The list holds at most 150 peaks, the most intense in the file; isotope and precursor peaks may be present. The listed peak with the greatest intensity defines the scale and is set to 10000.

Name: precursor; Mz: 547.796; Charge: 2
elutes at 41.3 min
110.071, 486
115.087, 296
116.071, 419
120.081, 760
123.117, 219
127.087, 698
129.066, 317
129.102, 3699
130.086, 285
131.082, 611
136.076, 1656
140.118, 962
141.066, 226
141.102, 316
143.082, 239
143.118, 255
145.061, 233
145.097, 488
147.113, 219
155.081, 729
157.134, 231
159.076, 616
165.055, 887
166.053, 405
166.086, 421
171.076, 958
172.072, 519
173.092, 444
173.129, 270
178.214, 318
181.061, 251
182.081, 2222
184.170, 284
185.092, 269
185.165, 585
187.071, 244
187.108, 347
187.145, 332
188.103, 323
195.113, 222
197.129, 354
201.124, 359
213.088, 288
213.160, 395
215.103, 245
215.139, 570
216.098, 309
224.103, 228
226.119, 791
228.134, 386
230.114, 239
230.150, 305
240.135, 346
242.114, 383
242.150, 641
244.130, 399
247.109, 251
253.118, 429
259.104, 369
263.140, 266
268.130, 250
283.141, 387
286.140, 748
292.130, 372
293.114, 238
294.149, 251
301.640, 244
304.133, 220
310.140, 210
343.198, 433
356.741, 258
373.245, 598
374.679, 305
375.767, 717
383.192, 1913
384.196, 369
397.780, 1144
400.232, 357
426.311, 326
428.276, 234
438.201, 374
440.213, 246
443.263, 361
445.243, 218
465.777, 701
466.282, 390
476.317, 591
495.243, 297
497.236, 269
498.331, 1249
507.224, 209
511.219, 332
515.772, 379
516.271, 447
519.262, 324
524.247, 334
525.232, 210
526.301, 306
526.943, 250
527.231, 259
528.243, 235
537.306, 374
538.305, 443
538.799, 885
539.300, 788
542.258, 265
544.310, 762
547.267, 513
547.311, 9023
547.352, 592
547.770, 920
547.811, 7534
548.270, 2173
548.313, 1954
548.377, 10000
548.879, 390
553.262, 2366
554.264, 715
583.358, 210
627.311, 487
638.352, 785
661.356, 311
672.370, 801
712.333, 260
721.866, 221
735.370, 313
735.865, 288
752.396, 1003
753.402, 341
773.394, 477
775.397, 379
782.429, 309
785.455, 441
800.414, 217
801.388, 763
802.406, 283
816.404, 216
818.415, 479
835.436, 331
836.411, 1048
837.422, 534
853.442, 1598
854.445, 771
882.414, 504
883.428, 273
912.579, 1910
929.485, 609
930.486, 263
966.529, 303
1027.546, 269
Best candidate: GAITNTKVQY, confident, 99%
Organism: Homo sapiens; Measured neutral mass: 1093.577 Da; Order not fixed by the main ion series: G1-A2, K7-V8
Annotated peaks:
* 182.08 = y1
* 136.08 = imm(Y)
* 853.44 = y7
* 836.41 = y7-NH3
* 752.40 = y6
* 638.35 = y5
* 854.45 = y7+i
* 242.15 = b3
* 785.46 = b8
* 343.20 = b4
* 537.31 = y4
* 292.13 = y2-H2O
* 443.26 = internal-NTKV
* 753.40 = y6+i
* 835.44 = y7-H2O
* 129.07 = b2
* 735.37 = y6-NH3
* 966.53 = y8
* 440.21 = b5-NH3
* 293.11 = y2-NH3
* 445.24 = internal-TNTK
* 310.14 = y2

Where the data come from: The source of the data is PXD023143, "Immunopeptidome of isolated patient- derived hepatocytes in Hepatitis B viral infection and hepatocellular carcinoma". The sample analysed here came from Homo sapiens. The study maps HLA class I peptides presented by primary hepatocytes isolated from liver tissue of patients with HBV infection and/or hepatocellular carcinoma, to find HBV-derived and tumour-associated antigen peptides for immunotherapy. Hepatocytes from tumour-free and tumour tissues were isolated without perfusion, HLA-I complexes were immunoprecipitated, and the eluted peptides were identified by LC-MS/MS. Sample conditions: extract: HLA-I bound peptides (immunoprecipitation). The analysis was done without digesting the sample with a protease. The spectra come from Orbitrap Fusion Lumos, and fragmentation was by HCD.